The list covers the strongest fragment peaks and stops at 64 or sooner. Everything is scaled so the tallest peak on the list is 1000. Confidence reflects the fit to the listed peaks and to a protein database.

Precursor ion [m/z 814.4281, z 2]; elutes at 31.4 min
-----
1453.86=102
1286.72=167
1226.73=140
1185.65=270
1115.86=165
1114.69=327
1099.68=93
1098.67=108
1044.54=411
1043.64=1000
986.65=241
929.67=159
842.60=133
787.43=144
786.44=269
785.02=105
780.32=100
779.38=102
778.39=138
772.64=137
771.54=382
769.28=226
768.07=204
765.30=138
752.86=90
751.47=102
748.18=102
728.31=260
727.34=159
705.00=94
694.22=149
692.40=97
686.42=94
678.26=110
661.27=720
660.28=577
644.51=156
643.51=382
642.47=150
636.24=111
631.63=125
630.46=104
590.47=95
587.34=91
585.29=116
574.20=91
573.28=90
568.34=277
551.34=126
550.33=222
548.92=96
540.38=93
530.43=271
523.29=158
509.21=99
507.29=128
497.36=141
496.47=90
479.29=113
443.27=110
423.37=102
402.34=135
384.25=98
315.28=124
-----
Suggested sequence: AGNVTAAGGSAQLQQVR
How sure: firm, 99%
Modifications: none
Calculated monoisotopic mass: 1626.8438 Da
Mass error: -1.3 ppm
Intensity explained: 52%
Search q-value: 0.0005
From protein: ATP-dependent RNA helicase (TCDM_09236, V5D6H9)
Residues: 51-67
Taxon: Trypanosoma cruzi
Residues whose order the peaks leave open: A1-V4, Q15-V16
Marked peaks: 1043.64 is y10 | 1044.54 is y10 iso1 | 643.51 is y5 | 771.54 is y6 | 1114.69 is y11 | 568.34 is b7-NH3 | 530.43 is y4 | 1185.65 is y12 | 786.44 is b10 | 986.65 is y9 | 1286.72 is y13 | 1115.86 is y11 iso1 | 929.67 is y8 | 644.51 is y5 iso1 | 642.47 is b8 | 787.43 is b10 iso1 | 497.36 is b6-NH3 | 1226.73 is b14 | 772.64 is y6 iso1 | 402.34 is y3 | 842.60 is y7 | 585.29 is b7 | 443.27 is b5 | 1098.67 is b13 | 1453.86 is b16 | 384.25 is y3-H2O | 1099.68 is b13 iso1

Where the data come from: The sample was obtained from Trypanosoma cruzi Dm28c. Sample conditions: strain: Dm28c; treatment: pull-down bait TceIF4AIII. Protein cleavage by trypsin. The instrument in this experiment was LTQ Orbitrap XL ETD. Fragments were measured at unit resolution, so match them within 0.5 m/z.